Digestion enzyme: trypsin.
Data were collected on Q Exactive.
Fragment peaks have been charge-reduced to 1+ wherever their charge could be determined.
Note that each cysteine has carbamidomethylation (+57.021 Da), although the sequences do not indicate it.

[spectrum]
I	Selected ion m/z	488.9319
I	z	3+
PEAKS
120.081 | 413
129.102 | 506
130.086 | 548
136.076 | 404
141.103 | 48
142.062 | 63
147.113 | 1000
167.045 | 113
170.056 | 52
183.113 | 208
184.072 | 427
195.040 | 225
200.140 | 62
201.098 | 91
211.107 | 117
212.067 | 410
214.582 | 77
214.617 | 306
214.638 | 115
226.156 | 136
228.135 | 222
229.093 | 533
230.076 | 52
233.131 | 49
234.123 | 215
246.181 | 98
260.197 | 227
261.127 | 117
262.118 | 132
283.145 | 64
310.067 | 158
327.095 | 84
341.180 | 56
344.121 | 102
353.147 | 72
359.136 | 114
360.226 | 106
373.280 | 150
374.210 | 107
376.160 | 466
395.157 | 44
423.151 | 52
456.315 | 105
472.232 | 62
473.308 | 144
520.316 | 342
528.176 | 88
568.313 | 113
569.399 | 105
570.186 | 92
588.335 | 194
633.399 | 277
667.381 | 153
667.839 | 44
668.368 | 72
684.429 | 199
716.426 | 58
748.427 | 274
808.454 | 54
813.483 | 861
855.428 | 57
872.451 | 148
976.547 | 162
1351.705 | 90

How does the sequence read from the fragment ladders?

The precursor appears at m/z 488.9319 with charge 3+; its neutral mass is 1463.774 Da.

Reading from the C-terminal end, the y series starts at water plus a proton (19.018):
y1 147.113: +128.095 = K
y2 246.181: +99.068 = V
y3 360.226: +114.045 = N
y4 473.308: +113.082 = L/I
y5 588.335: +115.027 = D
y6 716.426: +128.091 = K
y7 813.483: +97.057 = P
y8 976.547: +163.064 = Y
y? 1351.705: +375.158 = a gap that this step does not resolve
Spacing between the final y ion and MH+: 113.08 = L/I

These singly charged ions give only part of the sequence: L<375.158>YPKDLNVK. Read L as L or I.

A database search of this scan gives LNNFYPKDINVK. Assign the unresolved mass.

375.158: NNF, 375.154 by calculation
The peptide's calculated mass is 1463.777 Da.

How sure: 0.99
Matched peaks:
147.11	y1
813.48	y7
130.09	y1-NH3
129.10	y1-H2O
376.16	internal NNF
120.08	imm. F
136.08	imm. Y
228.14	b2
588.34	y5
976.55	y8
667.38	internal PKDINV
473.31	y4
211.11	b2-NH3
568.31	internal PKDIN
360.23	y3
246.18	y2
1351.71	y11
200.14	a2
716.43	y6
341.18	internal PKD
667.84	y11-NH3++